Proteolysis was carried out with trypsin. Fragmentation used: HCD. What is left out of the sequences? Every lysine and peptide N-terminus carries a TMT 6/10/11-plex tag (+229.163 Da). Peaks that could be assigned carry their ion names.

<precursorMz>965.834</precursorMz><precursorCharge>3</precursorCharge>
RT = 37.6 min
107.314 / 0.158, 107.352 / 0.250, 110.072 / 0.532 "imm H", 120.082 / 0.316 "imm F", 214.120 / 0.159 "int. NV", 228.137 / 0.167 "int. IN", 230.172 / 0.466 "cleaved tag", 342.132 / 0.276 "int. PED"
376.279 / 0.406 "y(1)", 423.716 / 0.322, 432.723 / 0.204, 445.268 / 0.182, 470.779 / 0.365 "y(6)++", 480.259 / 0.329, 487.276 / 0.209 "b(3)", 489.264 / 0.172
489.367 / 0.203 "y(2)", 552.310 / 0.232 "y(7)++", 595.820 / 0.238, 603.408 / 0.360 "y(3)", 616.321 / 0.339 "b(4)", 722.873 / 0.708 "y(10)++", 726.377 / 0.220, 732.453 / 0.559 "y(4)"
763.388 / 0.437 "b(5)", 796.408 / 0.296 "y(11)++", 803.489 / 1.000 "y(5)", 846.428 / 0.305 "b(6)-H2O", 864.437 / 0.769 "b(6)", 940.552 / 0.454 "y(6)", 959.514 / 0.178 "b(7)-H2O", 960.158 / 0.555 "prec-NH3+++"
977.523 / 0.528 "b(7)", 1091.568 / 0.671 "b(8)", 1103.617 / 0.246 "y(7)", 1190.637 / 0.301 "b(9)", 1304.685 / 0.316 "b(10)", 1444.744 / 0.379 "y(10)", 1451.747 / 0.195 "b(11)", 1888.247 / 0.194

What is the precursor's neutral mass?
From (m/z − 1.00728) × 3 we get 2894.480 Da.

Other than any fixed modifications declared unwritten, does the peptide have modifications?
No.

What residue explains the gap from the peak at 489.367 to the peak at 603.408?
Between the peaks lies a gap of 114.041, matching asparagine (N), for which the residue mass is 114.043.

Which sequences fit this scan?
AGEEFTINVNFPEDYHAENLK
Confidence: near certain, 99%

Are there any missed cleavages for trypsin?
Zero missed sites.

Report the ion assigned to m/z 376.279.
The peak at m/z 376.279 belongs to y(1), i.e. the last residue (K), charge 1+.